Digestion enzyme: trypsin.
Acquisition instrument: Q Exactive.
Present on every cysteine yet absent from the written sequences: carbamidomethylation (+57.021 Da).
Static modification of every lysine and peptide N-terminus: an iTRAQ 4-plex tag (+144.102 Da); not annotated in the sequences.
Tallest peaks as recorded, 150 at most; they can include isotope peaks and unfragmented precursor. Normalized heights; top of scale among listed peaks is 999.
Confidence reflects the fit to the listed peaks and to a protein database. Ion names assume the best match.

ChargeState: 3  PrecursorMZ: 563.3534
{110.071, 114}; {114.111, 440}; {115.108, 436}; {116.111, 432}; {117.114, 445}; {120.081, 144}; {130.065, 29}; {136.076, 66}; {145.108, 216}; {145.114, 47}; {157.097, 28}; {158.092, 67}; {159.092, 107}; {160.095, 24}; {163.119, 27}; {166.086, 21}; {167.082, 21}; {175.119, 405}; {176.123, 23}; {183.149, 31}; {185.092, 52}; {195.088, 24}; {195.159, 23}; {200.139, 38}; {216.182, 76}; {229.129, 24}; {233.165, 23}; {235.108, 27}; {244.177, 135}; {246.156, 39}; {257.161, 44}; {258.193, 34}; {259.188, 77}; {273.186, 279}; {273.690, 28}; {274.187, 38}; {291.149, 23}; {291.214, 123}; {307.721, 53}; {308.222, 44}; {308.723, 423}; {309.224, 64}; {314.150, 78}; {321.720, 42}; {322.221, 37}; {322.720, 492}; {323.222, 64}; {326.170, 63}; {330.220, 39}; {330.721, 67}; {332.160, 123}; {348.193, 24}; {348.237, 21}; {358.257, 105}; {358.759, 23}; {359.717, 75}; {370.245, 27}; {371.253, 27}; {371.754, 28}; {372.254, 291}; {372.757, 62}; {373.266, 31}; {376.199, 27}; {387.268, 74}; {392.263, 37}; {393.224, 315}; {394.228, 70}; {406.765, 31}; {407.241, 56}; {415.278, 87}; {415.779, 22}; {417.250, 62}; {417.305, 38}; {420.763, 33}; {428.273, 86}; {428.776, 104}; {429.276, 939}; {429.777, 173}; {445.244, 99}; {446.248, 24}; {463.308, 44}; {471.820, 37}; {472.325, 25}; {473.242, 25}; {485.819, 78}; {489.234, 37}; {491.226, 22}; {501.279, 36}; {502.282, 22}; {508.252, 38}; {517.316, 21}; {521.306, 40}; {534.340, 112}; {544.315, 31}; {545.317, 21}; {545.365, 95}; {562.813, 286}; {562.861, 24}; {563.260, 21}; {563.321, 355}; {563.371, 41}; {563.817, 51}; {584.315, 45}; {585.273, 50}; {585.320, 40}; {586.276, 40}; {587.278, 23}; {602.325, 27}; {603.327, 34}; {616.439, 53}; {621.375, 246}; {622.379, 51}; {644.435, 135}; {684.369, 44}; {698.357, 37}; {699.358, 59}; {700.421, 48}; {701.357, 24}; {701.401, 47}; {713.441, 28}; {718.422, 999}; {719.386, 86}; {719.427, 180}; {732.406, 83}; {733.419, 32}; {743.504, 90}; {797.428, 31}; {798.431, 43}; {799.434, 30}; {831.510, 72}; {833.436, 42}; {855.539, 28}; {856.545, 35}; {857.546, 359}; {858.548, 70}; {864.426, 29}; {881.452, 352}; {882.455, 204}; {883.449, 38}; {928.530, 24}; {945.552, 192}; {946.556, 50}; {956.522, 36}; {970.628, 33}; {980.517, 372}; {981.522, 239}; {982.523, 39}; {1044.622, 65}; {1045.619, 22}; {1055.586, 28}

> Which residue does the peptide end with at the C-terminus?
R = arginine.

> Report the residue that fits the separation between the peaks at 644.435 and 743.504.
The spacing comes out at 99.069. That corresponds to valine (V), residue mass 99.068.

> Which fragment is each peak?
175.119 is y1+ +R, 387.268 is y3+ +IV, 534.340 is y4+ +F, 621.375 is y5+ +S, 718.422 is y6+ +P, 359.717 is y6++, 831.510 is y7+ +I, 945.552 is y8+ +N, 1044.622 is y9+ +V, 417.305 is b1+ +K, 545.365 is b2+ +Q, 273.186 is b2++, 644.435 is b3+ +V, 322.720 is b3++, 743.504 is b4+ +V, 372.254 is b4++, 857.546 is b5+ +N, 429.276 is b5++, 970.628 is b6+ +I, 485.819 is b6++, 158.092 is y1-NH3+, 257.161 is y2-NH3+, 370.245 is y3-NH3+, 517.316 is y4-NH3+, 700.421 is y6-H2O+, 701.401 is y6-NH3+, 928.530 is y8-NH3+, 420.763 is b5-NH3++, 616.439 is a3+, 157.097 is int PS-CO, 167.082 is int PS-H2O, 185.092 is int PS, 235.108 is int SF, 314.150 is int PSF-H2O, 332.160 is int PSF, 348.193 is int SFI, 445.244 is int IPSF, 544.315 is int PSFIV, 120.081 is imm(F), 145.108 is intact tag, 114.111 is reporter ion, 115.108 is reporter ion, 116.111 is reporter ion, 117.114 is reporter ion, 176.123 is y1+ isotope, 273.690 is b2++ isotope, 323.222 is b3++ isotope, 372.757 is b4++ isotope, 429.777 is b5++ isotope, 446.248 is int IPSF isotope, 545.317 is int PSFIV isotope, 622.379 is y5+ isotope, 719.427 is y6+ isotope, 858.548 is b5+ isotope, 946.556 is y8+ isotope, 1045.619 is y9+ isotope

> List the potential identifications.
{"KQVVNIPSFIVR": 0.99}

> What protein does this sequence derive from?
Small ribosomal subunit protein uS4 (Rps9, Q6ZWN5), residues 139 to 150.

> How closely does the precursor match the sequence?
Computed m/z 563.3536, giving -0.3 ppm error.

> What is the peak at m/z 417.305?
At m/z 417.305: b1+, corresponding to the first residue (K), charge 1+.